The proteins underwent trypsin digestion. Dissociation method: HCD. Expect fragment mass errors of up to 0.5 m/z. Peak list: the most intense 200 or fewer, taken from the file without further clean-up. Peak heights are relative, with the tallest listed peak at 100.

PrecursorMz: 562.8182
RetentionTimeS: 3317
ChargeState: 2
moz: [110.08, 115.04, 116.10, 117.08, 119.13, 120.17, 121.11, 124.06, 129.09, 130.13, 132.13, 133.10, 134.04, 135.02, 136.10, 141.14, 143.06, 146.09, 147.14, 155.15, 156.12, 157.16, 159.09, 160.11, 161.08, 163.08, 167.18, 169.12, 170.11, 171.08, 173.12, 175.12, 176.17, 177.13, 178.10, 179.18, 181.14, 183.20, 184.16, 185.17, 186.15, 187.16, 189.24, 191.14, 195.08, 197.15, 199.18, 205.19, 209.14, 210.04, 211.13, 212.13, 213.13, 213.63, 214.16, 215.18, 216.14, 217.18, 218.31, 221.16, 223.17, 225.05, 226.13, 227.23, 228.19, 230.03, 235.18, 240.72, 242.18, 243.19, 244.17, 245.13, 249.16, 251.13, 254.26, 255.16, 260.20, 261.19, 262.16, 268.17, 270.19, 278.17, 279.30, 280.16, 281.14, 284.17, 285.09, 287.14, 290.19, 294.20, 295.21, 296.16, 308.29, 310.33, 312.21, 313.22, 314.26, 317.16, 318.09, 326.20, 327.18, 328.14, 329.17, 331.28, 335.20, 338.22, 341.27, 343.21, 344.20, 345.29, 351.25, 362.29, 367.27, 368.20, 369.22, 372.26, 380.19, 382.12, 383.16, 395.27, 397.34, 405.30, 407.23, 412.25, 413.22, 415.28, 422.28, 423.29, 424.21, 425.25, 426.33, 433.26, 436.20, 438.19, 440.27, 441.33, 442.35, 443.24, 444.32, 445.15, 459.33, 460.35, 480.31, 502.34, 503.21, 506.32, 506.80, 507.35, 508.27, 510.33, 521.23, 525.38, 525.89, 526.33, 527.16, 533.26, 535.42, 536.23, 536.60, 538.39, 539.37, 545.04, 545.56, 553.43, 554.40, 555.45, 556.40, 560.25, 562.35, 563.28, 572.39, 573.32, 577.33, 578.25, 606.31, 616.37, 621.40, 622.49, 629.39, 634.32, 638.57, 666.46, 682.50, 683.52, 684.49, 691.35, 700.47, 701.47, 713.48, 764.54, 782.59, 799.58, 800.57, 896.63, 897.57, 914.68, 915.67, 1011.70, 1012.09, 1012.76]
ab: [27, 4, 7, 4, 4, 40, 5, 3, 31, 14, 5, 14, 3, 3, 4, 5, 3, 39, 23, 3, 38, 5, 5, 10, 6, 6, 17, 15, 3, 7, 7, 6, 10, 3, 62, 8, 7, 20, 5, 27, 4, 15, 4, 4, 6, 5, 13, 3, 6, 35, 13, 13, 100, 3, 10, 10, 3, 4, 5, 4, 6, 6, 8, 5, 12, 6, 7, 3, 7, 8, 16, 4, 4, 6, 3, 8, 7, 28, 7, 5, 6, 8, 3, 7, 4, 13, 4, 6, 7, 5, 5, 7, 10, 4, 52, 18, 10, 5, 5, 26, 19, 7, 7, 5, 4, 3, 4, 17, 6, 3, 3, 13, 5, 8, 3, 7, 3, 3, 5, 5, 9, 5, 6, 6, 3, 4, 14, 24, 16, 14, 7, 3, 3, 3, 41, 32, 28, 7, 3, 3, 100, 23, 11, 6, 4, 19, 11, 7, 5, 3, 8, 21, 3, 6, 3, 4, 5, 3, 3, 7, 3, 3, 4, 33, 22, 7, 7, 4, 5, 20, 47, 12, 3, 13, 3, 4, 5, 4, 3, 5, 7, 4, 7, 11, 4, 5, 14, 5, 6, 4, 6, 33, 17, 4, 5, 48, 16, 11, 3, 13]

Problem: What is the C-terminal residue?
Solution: Residue: lysine (K).

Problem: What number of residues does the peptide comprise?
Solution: It contains 10 residues.

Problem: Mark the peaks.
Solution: 129.09: y1-H2O, 147.14: y1, 183.20: a2, 244.17: y2-NH3, 261.19: y2, 308.29: b3-H2O, 326.20: b3, 362.29: y3, 397.34: a4, 407.23: b4-H2O, 425.25: b4, 459.33: y4, 460.35: y4+i, 506.32: y9²⁺, 525.38: a5, 553.43: b5, 572.39: y5, 573.32: y5+i, 666.46: b6, 700.47: y6, 701.47: y6+i, 799.58: y7, 800.57: y7+i, 914.68: y8, 915.67: y8+i, 1011.70: y9

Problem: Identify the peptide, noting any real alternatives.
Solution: LPDVQLPTNK
Conf.: 99%

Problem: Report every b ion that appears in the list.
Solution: b3, b4, b5 and b6.